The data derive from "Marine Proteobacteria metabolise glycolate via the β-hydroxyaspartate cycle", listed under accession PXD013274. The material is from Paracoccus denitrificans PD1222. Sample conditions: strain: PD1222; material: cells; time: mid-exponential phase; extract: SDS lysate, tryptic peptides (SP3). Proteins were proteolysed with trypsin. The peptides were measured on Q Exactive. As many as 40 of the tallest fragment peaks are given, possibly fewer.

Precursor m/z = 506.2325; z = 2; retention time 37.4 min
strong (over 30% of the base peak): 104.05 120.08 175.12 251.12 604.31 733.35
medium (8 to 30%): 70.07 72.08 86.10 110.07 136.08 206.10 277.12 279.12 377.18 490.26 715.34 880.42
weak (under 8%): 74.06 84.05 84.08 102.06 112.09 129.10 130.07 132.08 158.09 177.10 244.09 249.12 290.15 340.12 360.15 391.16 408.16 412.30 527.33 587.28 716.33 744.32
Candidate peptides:
* MFENLSDR - high
Mods: none | Elemental formula: C42H66N12O15S | Theoretical neutral mass: 1010.4491 Da | Precursor mass error: +1.3 ppm | Bonds covered: 7 of 7 | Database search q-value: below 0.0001 | Taxon: Paracoccus denitrificans | Observed mass: 1010.450 Da | Order not shown by the fragments: none
Peak identities:
m/z 84.05: imm. E-H2O
m/z 86.10: imm. L/I
m/z 102.06: imm. E
m/z 104.05: imm. M
m/z 112.09: imm. R-NH3
m/z 120.08: imm. F
m/z 158.09: y1-NH3
m/z 175.12: y1
m/z 244.09: int. EN
m/z 249.12: int. FE-CO
m/z 251.12: a2
m/z 277.12: int. FE
m/z 279.12: b2
m/z 290.15: y2
m/z 360.15: y3-NH3
m/z 377.18: y3
m/z 391.16: int. FEN
m/z 408.16: b3
m/z 490.26: y4
m/z 587.28: y5-NH3
m/z 604.31: y5
m/z 715.34: y6-H2O
m/z 716.33: y6-NH3
m/z 733.35: y6
m/z 880.42: y7